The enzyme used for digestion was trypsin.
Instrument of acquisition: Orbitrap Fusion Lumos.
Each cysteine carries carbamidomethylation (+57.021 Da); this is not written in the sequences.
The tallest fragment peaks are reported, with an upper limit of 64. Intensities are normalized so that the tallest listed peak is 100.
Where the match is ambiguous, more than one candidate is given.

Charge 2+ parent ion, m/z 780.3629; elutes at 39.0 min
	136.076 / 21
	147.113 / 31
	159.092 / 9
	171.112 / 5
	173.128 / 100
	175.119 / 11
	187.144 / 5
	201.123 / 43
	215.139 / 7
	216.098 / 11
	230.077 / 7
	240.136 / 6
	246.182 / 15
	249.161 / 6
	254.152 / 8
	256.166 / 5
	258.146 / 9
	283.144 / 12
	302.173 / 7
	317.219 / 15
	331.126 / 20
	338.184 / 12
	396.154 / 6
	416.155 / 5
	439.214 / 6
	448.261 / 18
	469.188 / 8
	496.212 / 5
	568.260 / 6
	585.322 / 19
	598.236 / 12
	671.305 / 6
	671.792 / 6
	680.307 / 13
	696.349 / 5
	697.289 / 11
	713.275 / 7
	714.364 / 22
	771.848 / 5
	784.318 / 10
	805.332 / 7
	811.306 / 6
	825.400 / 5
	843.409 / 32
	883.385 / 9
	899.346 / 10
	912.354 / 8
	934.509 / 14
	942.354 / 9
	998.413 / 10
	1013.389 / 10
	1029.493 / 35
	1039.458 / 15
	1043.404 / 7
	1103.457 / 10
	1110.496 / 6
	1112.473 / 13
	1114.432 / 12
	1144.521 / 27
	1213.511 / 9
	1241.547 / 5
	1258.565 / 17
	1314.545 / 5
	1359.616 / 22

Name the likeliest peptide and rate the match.
SLTNDWEEHMAVK
Probability: 0.99

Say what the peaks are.
173.128 a2, 201.123 b2, 1029.493 y8, 843.409 y7, 147.113 y1, 1144.521 y9, 1359.616 y11, 714.364 y6, 331.126 int TND, 585.322 y5, 448.261 y4, 1258.565 y10, 246.182 y2, 317.219 y3, 680.307 y11(2+), 1112.473 b9, 216.098 int TN, 159.092 imm(W), 469.188 int EHMA, 302.173 b3, 215.139 int LT, 230.077 int ND, 439.214 int HMAV, 396.154 int EEH, 671.792 y11-NH3(2+), 671.305 y11-H2O(2+), 771.848 parent-NH3(2+), 1241.547 y10-NH3, 187.144 int LT-CO, 1314.545 b11, 171.112 int AV, 825.400 y7-H2O, 696.349 y6-H2O, 416.155 int NDW

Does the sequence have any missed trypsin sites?
No site was missed.

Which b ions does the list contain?
b2, b3, b9 and b11.